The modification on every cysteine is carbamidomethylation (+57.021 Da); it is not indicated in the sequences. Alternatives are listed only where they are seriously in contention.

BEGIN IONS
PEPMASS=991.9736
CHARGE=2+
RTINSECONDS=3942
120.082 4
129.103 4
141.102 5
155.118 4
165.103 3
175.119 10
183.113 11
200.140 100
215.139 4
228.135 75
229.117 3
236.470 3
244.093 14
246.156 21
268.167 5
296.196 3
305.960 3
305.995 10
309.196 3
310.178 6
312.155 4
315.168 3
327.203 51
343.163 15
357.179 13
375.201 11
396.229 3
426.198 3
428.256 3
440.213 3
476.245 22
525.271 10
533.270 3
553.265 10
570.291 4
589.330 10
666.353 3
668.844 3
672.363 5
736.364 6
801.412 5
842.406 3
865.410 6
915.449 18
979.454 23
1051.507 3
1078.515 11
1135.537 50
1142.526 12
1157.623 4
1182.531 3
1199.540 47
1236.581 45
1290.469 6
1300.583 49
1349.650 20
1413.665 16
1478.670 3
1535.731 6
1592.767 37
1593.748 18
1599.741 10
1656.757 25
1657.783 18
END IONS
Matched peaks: y1 at 175.119, y2 at 246.156, y3 at 375.201, y4 at 476.245, y5 at 589.330, y6 at 736.364, y7 at 865.410, y8 at 979.454, y9 at 1142.526, y10 at 1199.540, y11 at 1300.583, y12 at 1413.665, y14 at 1599.741, y15 at 1656.757, b2 at 228.135, b3 at 327.203, b6 at 570.291, y7-CH4SO at 801.412, y8-CH4SO at 915.449, y9-CH4SO at 1078.515, y10-CH4SO at 1135.537, y10-NH3 at 1182.531, y11-CH4SO at 1236.581, y14-CH4SO at 1535.731, y15-CH4SO at 1592.767, b3-H2O at 309.196, b3-NH3 at 310.178, b6-NH3 at 553.265, b7-NH3 at 666.353, a2 at 200.140, LT internal at 215.139, NE internal at 244.093, VGGE internal at 343.163, GGEL internal at 357.179
Interpretation: NLVGGELTGYNEM[Oxidation]LTEAR 0.99
PTMs: oxidation on M13 | Elemental formula: C83H135N23O31S | Theoretical neutral mass: 1981.9415 Da | Precursor error: -4.5 ppm | Protein: UPF0145 protein CD630_17110 (CD630_17110, Q186R7) | Protein positions: 41-58 | Neutral mass: 1981.933 Da | Order not fixed by the main ion series: N1-L2, G5-E6

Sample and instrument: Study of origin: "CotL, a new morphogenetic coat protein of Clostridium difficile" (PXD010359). The sample originates from Clostridioides difficile 630. The sample: strain: 630; material: spores; extract: total spore proteins, urea 8 M. The proteins had been digested by trypsin. Peptides were fragmented with HCD and the spectra were recorded on Q Exactive HF.